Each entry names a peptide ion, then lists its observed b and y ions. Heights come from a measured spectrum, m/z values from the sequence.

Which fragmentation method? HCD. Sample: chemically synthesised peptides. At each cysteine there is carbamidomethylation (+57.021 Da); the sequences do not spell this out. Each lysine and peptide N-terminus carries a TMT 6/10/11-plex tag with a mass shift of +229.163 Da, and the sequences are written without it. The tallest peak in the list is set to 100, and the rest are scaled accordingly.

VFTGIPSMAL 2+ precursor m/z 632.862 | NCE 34
132.102  6 y1
203.139  16 y2
329.239  9 b1
334.180  4 y3
421.212  1 y4
476.307  5 b2
518.264  19 y5
577.355  6 b3
634.376  62 b4
747.460  100 b5
931.545  20 b7
1062.586  3 b8

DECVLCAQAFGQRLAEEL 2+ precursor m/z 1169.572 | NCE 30
345.197  53 b1
474.240  33 b2
634.270  20 b3
733.339  38 b4
846.423  53 b5
882.922  27 b13++
915.489  33 y8
939.464  23 b14++
974.982  38 b15++
1006.453  32 b6
1039.503  90 b16++
1062.558  20 y9
1077.491  22 b7
1104.025  100 b17++
1133.595  25 y10
1205.549  36 b8
1261.654  20 y11
1276.586  29 b9
1332.691  18 y12
1423.655  16 b10
1492.721  23 y13
1605.805  31 y14

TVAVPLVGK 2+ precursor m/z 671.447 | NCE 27
331.218  14 b1
371.755  2 y5++
376.276  5 y1
430.286  17 b2
433.297  17 y2
501.323  27 b3
532.366  6 y3
600.392  100 b4
697.445  1 b5
742.502  86 y5
810.529  3 b6
841.571  9 y6
909.597  5 b7
912.608  8 y7
966.619  1 b8
1011.676  6 y8

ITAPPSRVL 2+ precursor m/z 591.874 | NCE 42
132.102  3 y1
231.170  9 y2
343.254  29 b1
387.271  4 y3
444.302  36 b2
474.303  2 y4
476.793  24 b7++
515.339  100 b3
526.327  4 b8++
571.356  7 y5
612.392  6 b4
668.409  36 y6
739.446  12 y7
796.477  9 b6
840.494  35 y8

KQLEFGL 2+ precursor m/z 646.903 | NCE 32
132.102  1 y1
189.123  4 y2
336.192  4 y3
479.310  100 b4++
552.845  40 b5++
581.355  28 b6++
587.428  4 b1
715.487  2 b2
828.571  2 b3
957.613  4 b4

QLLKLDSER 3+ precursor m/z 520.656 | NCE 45
175.119  95 y1
304.162  6 y2
358.229  62 b1
391.194  100 y3
471.313  64 b2
488.785  3 y6++
506.221  10 y4
527.873  5 b5++
545.327  3 y7++
584.397  28 b3
585.387  29 b6++
601.869  5 y8++
619.305  8 y5
628.903  2 b7++
976.562  3 y6
1089.646  3 y7
1202.731  3 y8

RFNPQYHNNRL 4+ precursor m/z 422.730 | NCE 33
132.102  4 y1
288.203  4 y2
324.195  25 b3++
327.178  13 y5++
372.721  10 b4++
391.544  3 b7+++
402.246  21 y3
408.709  9 y6++
429.558  7 b8+++
436.751  100 b5++
467.572  4 b9+++
516.289  78 y4
518.282  41 b6++
521.265  5 y8++
533.340  4 b2
653.348  17 y5
816.411  5 y6
872.494  9 b5

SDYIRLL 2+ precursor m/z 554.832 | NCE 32
132.102  14 y1
245.186  18 y2
317.202  6 b1
401.287  9 y3
432.229  95 b2
432.742  100 b5++
489.285  17 b6++
595.292  63 b3
677.434  67 y5
708.377  18 b4
792.461  8 y6

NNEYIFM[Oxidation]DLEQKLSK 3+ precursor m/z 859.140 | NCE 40
344.213  38 b1
376.276  48 y1
458.256  29 b2
463.308  55 y2
467.328  9 y4++
531.358  23 y5++
576.392  43 y3
587.299  92 b3
595.879  6 y6++
652.421  45 y7++
709.935  8 y8++
750.362  100 b4
863.446  74 b5
933.650  15 y4
1010.514  28 b6
1061.708  9 y5
1190.751  11 y6
1303.835  6 y7
1418.862  3 y8

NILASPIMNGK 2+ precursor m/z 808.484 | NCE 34
344.213  82 b1
376.276  17 y1
433.297  31 y2
444.762  3 y6++
457.297  100 b2
488.278  2 y7++
547.340  32 y3
570.381  91 b3
641.418  80 b4
678.381  35 y4
728.450  73 b5
791.465  8 y5
825.503  2 b6
888.517  88 y6
938.587  13 b7
975.549  51 y7
1046.587  45 y8
1069.628  6 b8
1159.671  35 y9
1183.671  6 b9
1240.692  2 b10
1272.755  11 y10

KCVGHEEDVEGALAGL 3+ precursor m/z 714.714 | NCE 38
132.102  9 y1
189.123  11 y2
260.160  4 y3
374.233  2 b2++
423.767  2 b3++
452.278  4 b4++
520.807  19 b5++
585.329  16 b6++
587.428  3 b1
649.850  15 b7++
707.363  100 b8++
747.459  1 b2
756.898  17 b9++
821.419  15 b10++
846.527  2 b3
849.930  36 b11++
885.448  14 b12++
903.549  2 b4

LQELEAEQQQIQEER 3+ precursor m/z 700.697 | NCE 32
175.119  32 y1
304.162  23 y2
343.254  17 b1
433.204  27 y3
471.313  17 b2
561.263  54 y4
600.355  89 b3
674.347  55 y5
713.440  57 b4
802.405  51 y6
842.482  100 b5
913.519  60 b6
930.464  45 y7
1042.562  47 b7
1058.522  23 y8
1170.620  17 b8
1187.565  7 y9
1258.602  7 y10
1298.679  4 b9

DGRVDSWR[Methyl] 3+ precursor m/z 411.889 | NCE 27
189.135  13 y1
279.664  14 b3++
329.198  1 b4++
338.674  1 y5++
345.197  45 b1
375.214  6 y2
386.711  54 b5++
402.219  4 b2
430.227  7 b6++
445.236  100 y7++
462.246  34 y3
523.267  10 b7++
577.273  16 y4
676.341  8 y5

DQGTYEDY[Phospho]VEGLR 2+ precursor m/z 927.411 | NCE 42
175.119  100 y1
288.203  14 y2
345.197  68 b1
345.224  52 y3
473.256  30 b2
474.267  20 y4
530.277  23 b3
573.336  9 y5
631.325  42 b4
794.388  22 b5
816.365  38 y6
923.431  16 b6
931.392  11 y7
1038.458  64 b7
1281.487  10 b8